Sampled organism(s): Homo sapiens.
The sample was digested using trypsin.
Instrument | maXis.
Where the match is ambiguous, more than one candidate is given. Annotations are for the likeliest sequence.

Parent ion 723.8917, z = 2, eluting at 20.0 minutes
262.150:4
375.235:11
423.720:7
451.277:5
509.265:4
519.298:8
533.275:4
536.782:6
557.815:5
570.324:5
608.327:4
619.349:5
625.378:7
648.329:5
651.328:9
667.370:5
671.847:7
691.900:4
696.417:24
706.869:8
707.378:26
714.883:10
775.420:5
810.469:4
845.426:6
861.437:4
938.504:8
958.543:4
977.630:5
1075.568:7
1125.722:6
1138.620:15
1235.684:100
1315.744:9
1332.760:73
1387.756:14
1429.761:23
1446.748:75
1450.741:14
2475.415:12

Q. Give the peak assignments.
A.
y2 262.15
y3 375.24
y5 625.38
y6 696.42
y7 810.47
y8 938.50
y9++ 519.30
y10 1138.62
y11 1235.68
y12 1332.76
b5 509.27
b10++ 536.78
precursor-H2O++ 714.88

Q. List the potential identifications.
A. NPPTVQNAHILSR
How sure: 0.99

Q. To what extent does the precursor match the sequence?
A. Since the calculated m/z is 723.8942, the error works out to -3.5 ppm.

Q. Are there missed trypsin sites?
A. No site was missed.

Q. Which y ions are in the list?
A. y2, y3, y5, y6, y7, y8, y9, y10, y11 and y12.

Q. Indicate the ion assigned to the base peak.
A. The ion y11 accounts for m/z 1235.684: the last 11 residues (PTVQNAHILSR), charge 1+.